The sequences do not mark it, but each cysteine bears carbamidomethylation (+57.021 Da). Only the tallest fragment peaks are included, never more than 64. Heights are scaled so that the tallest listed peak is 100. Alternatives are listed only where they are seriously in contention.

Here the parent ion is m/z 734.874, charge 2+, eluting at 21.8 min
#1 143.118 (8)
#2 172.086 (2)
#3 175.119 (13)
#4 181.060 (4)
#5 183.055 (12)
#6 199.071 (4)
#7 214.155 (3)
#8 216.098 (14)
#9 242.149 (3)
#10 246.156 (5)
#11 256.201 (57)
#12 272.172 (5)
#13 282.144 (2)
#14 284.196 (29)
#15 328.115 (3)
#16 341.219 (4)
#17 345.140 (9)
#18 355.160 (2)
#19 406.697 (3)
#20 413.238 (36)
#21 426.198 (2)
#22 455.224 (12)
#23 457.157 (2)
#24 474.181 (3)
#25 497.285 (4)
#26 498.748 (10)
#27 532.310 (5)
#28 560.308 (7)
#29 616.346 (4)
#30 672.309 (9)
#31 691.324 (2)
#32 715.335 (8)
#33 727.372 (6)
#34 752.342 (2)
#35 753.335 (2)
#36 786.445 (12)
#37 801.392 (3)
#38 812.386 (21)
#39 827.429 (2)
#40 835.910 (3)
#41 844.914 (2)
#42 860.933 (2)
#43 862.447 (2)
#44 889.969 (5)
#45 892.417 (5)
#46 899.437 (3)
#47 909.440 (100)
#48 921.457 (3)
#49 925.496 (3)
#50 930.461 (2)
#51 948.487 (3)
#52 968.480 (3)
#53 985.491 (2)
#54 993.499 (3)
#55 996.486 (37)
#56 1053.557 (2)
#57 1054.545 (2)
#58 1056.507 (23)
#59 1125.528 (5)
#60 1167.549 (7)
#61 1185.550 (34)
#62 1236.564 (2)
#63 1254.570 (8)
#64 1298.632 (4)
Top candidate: [Acetyl]-KIEFPPPNEEAR, probability 65%; or K[Acetyl]IEFPPPNEEAR, probability 30%
The doubt is over which residue is modified.
Observed mass: 1467.733 Da
Assigned peaks, assuming the first:
#1 143.118 (8) = a1
#2 172.086 (2) = none
#3 175.119 (13) = y1
#4 181.060 (4) = none
#5 183.055 (12) = none
#6 199.071 (4) = none
#7 214.155 (3) = none
#8 216.098 (14) = none
#9 242.149 (3) = none
#10 246.156 (5) = y2
#11 256.201 (57) = a2
#12 272.172 (5) = none
#13 282.144 (2) = none
#14 284.196 (29) = b2
#15 328.115 (3) = none
#16 341.219 (4) = none
#17 345.140 (9) = none
#18 355.160 (2) = none
#19 406.697 (3) = y7++
#20 413.238 (36) = b3
#21 426.198 (2) = none
#22 455.224 (12) = y8++
#23 457.157 (2) = none
#24 474.181 (3) = none
#25 497.285 (4) = none
#26 498.748 (10) = none
#27 532.310 (5) = a4
#28 560.308 (7) = b4
#29 616.346 (4) = none
#30 672.309 (9) = none
#31 691.324 (2) = none
#32 715.335 (8) = y6
#33 727.372 (6) = none
#34 752.342 (2) = none
#35 753.335 (2) = none
#36 786.445 (12) = none
#37 801.392 (3) = none
#38 812.386 (21) = y7
#39 827.429 (2) = none
#40 835.910 (3) = none
#41 844.914 (2) = none
#42 860.933 (2) = none
#43 862.447 (2) = none
#44 889.969 (5) = none
#45 892.417 (5) = y8-NH3
#46 899.437 (3) = none
#47 909.440 (100) = y8
#48 921.457 (3) = none
#49 925.496 (3) = none
#50 930.461 (2) = none
#51 948.487 (3) = b8-NH3
#52 968.480 (3) = none
#53 985.491 (2) = none
#54 993.499 (3) = none
#55 996.486 (37) = none
#56 1053.557 (2) = none
#57 1054.545 (2) = none
#58 1056.507 (23) = y9
#59 1125.528 (5) = none
#60 1167.549 (7) = y10-H2O
#61 1185.550 (34) = y10
#62 1236.564 (2) = none
#63 1254.570 (8) = none
#64 1298.632 (4) = y11

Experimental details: The origin of the sample is Homo sapiens. Experimental condition: run type: fraction series; strain: Jurkat; material: cell lysate; extract: ubiquitinated peptides (COFRADIC enrichment); method: Q Exactive. Protease: trypsin. Precursor fragmentation: HCD.